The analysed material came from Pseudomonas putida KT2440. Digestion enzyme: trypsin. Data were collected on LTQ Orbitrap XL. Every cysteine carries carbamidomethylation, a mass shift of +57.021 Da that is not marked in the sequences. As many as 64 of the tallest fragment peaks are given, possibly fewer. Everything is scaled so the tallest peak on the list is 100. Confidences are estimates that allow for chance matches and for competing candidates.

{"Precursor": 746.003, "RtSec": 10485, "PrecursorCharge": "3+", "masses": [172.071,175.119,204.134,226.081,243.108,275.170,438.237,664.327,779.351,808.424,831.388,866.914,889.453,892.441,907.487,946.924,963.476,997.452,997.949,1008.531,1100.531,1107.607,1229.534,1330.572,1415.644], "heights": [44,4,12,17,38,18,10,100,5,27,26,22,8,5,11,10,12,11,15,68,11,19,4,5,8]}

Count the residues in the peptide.
A total of 21 residues.

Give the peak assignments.
- y2, 204.134
- y3, 275.170
- y4, 438.237
- y6, 664.327
- y7, 779.351
- y8, 892.441
- y9, 963.476
- y10, 1100.531
- y13, 1415.644
- y15(2+), 831.388
- y16(2+), 866.914
- y17(2+), 946.924
- y18(2+), 997.452
- b2, 172.071
- b3, 243.108
- b3-NH3, 226.081
- y18(2+) isotope, 997.949

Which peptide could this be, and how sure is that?
NGATCAFVDAEHALDPEYAGK
Reliability: confident, 99%

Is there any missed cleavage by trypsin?
Missed sites: 0.

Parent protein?
Protein RecA (recA, Q88ME4), residues 85 to 105.